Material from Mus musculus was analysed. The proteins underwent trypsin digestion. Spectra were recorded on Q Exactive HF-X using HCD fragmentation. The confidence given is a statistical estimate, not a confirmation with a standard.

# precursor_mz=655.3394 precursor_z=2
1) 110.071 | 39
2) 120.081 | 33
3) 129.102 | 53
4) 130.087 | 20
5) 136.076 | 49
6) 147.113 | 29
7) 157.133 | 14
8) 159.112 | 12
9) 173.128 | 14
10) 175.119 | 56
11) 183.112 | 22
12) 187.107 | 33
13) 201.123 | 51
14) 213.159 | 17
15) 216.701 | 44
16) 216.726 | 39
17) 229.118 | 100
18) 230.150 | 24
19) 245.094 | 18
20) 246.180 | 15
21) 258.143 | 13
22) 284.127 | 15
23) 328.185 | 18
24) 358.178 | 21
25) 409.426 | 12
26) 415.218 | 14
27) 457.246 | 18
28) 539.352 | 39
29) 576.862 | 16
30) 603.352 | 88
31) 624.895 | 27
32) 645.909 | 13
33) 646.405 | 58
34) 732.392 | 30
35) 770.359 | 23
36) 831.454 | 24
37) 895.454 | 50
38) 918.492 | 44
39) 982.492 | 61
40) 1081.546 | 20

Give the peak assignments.
147.113 → y1 +K
246.180 → y2 +V
603.352 → y5 +PM[Oxidation]I
732.392 → y6 +E
895.454 → y7 +Y
982.492 → y8 +S
1081.546 → y9 +V
229.118 → b2 +LD
328.185 → b3 +V
415.218 → b4 +S
129.102 → y1-18
130.087 → y1-17
539.352 → y5-64
831.454 → y7-64
918.492 → y8-64
201.123 → a2
159.112 → VS-28 internal
187.107 → VS internal
213.159 → IV internal
245.094 → PM[Oxidation] internal
358.178 → PM[Oxidation]I internal
457.246 → PM[Oxidation]IV internal
136.076 → imm. Y

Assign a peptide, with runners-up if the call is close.
  LDVSYEPM[Oxidation]IVK (confidence 99%)

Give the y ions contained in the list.
y1, y2, y5, y6, y7, y8 and y9.

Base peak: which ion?
m/z 229.118 = b2; the first 2 residues (LD), charge 1+.